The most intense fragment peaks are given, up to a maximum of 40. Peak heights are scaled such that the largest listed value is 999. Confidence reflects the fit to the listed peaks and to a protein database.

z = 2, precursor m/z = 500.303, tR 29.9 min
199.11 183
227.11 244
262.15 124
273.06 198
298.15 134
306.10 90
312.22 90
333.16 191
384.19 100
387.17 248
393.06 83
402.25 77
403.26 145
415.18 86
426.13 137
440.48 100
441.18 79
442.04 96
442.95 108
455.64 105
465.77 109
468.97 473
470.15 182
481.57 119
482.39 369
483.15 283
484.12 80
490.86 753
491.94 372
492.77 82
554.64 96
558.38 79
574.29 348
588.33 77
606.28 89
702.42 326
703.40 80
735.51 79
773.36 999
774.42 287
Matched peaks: y8 773.36 | parent-H2O^2 490.86 | y6 574.29 | y7 702.42 | y8 13C 774.42 | y8^2 387.17 | b2 227.11 | y3 333.16 | a2 199.11 | b4 426.13 | b3 298.15 | y2 262.15 | y7 13C 703.40
Candidate sequences:
  ILAQAGIASR | 0.99
Molecular formula: C43H78N14O13
Bond coverage: 5 of 9
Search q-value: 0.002
Order not fixed by the main ion series: A5-I7, S9-R10

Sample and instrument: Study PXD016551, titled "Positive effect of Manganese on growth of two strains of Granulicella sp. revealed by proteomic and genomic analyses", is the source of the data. Origin (species): Granulicella sp. Sample details: strain: 5B5; genome: CP046444; material: cells (cytosolic protein extract); time: day 4 of growth; medium: PSYL5 medium. Enzymatic digestion was performed using trypsin. How were the spectra acquired? On LTQ Orbitrap Velos, using CID. MS2 resolution: low (0.5 m/z tolerance).